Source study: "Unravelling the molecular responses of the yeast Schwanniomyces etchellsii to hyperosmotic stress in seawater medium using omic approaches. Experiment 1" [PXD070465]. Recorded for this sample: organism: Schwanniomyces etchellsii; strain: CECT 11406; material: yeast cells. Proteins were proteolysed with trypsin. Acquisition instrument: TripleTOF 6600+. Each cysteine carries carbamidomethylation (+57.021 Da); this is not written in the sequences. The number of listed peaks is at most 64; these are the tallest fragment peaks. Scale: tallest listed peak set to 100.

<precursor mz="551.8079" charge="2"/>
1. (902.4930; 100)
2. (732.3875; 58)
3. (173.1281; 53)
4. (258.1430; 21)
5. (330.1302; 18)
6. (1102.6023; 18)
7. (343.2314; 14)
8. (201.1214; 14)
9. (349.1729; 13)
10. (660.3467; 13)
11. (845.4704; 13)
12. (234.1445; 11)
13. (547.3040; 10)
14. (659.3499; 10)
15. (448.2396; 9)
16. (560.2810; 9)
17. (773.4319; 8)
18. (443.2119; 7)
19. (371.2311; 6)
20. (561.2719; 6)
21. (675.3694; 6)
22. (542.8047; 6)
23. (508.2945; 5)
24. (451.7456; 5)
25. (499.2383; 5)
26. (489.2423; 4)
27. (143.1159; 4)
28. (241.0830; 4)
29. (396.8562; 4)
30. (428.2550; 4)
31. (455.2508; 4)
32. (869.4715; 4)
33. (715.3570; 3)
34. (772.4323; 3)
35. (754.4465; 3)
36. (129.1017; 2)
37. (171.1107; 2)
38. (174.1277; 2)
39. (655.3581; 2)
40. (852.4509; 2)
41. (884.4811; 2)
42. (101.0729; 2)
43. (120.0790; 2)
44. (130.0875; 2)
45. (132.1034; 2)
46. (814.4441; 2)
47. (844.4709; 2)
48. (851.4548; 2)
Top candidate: SLGLGQVVDSK (high)
Calculated mass: 1101.6030 Da
Error: -1.6 ppm
Intensity explained: 79%
Bonds covered: 9 of 10
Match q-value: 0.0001
Stretches of unproven order: S10-K11
Peak assignments: 129.10 [y1-H2O], 130.09 [y1-NH3], 143.12 [internal LG-CO], 171.11 [internal LG], 173.13 [a2], 201.12 [b2], 234.14 [y2], 258.14 [b3], 343.23 [a4], 349.17 [y3], 371.23 [b4], 428.26 [b5], 448.24 [y4], 451.75 [y9 2+], 508.29 [y10 2+], 542.80 [p-H2O 2+], 547.30 [y5], 675.37 [y6], 715.36 [y7-NH3], 732.39 [y7], 754.45 [b8], 845.47 [y8], 851.45 [b9-H2O], 852.45 [b9-NH3], 869.47 [b9], 884.48 [y9-H2O], 902.49 [y9], 1102.60 [p]